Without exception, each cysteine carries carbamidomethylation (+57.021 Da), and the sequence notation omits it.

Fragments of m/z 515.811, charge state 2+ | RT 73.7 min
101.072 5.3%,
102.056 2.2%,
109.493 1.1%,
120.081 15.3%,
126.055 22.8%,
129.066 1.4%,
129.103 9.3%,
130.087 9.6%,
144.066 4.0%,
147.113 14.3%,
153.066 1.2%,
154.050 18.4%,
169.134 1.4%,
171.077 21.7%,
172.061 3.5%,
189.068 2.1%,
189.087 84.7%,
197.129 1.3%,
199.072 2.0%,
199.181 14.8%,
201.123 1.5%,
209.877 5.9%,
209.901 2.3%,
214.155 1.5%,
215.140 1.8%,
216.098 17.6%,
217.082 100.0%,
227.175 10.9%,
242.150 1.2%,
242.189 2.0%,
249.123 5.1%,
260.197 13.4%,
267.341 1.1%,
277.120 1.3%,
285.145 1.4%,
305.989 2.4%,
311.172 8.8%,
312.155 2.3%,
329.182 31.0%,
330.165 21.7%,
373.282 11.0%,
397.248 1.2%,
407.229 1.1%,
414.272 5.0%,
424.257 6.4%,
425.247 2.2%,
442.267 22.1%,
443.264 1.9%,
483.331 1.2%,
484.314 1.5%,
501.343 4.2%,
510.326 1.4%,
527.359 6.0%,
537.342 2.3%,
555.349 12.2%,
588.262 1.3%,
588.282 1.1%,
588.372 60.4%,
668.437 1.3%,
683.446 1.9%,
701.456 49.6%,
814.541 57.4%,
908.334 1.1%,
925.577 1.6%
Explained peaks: 101.07 (Q immonium) | 102.06 (E immonium) | 129.10 (y1-H2O) | 130.09 (y1-NH3) | 147.11 (y1) | 189.09 (a2) | 199.07 (b2-H2O) | 199.18 (int LL-CO) | 201.12 (int LS) | 214.16 (int QI-CO) | 216.10 (int SQ) | 217.08 (b2) | 227.18 (int LL) | 242.15 (int QI) | 242.19 (y2-H2O) | 260.20 (y2) | 311.17 (int LSQ-H2O) | 312.16 (b3-H2O) | 329.18 (int LSQ) | 330.17 (b3) | 373.28 (y3) | 442.27 (int LLSQ) | 483.33 (y4-H2O) | 484.31 (y4-NH3) | 501.34 (y4) | 588.37 (y5) | 683.45 (y6-H2O) | 701.46 (y6) | 814.54 (y7) | 925.58 (y8-H2O)
Candidates:
#1 SELLSQILK - firm
Modifications: none | Chemical formula: C46H83N11O15 | Calculated monoisotopic mass: 1029.6070 Da | Intensity explained: 78% | Backbone bonds with an ion: 7 of 8 | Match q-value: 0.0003 | Protein match: Protein translocase subunit SecA 1 (secA1, Q18CN0) | Species: Clostridioides difficile | Precursor neutral mass: 1029.607 Da | Order taken from the database: S1-E2

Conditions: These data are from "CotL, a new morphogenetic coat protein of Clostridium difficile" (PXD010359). Species of origin: Clostridioides difficile 630. Sample details: strain: 630; material: spores; extract: total spore proteins, urea 8 M. Peptides were produced with trypsin as the protease. Recorded with HCD fragmentation (instrument: Q Exactive HF).